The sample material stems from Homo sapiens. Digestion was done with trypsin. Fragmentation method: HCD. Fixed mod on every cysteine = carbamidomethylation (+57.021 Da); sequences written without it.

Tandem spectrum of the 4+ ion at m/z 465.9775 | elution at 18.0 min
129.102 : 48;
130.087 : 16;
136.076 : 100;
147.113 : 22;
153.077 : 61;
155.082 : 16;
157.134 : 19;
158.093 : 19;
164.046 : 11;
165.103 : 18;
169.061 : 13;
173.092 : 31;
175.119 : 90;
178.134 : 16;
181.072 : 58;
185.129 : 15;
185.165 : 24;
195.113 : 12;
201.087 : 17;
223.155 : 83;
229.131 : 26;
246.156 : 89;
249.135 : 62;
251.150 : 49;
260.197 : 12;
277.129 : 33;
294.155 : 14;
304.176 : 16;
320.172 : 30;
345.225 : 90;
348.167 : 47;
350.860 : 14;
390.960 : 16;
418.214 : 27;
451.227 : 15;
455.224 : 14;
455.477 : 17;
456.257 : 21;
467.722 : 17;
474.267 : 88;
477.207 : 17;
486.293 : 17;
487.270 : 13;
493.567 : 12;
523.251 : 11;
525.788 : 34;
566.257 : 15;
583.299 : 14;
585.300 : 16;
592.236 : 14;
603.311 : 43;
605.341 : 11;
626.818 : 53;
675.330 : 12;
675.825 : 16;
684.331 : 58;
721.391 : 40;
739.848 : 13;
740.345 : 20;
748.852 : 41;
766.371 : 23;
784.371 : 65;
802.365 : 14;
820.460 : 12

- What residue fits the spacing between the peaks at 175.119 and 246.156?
  The interval measures 71.037 and matches alanine (A), residue mass 71.037.

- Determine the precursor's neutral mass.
  That works out to 1859.881 Da: (m/z − 1.00728) × 4.

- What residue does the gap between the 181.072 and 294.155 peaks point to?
  A difference of 113.083 is observed; it matches leucine or isoleucine (L/I), residue mass 113.084.

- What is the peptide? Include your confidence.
  1. (+43.01)-HIAEDSDRKYEEVAR - 99%

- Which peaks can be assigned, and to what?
  136.076 (immonium Y) | 153.077 (a1+) | 157.134 (internal-IA-CO) | 158.093 (y1-NH3+) | 173.092 (internal-AE-CO) | 175.119 (y1+) | 181.072 (b1+) | 185.129 (internal-IA) | 201.087 (internal-AE) | 229.131 (y2-NH3+) | 246.156 (y2+) | 294.155 (b2+) | 345.225 (y3+) | 350.860 (y8+++) | 418.214 (y10+++) | 456.257 (y4-H2O+) | 474.267 (y4+) | 523.251 (y13+++) | 525.788 (y8++) | 583.299 (y9++) | 585.300 (y5-H2O+) | 603.311 (y5+) | 626.818 (y10++) | 675.330 (y11-H2O++) | 684.331 (y11++) | 739.848 (y12-H2O++) | 740.345 (y12-NH3++) | 748.852 (y12++) | 766.371 (y6+) | 784.371 (y13++)

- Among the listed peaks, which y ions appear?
  y1, y2, y3, y4, y5, y6, y8, y9, y10, y11, y12 and y13.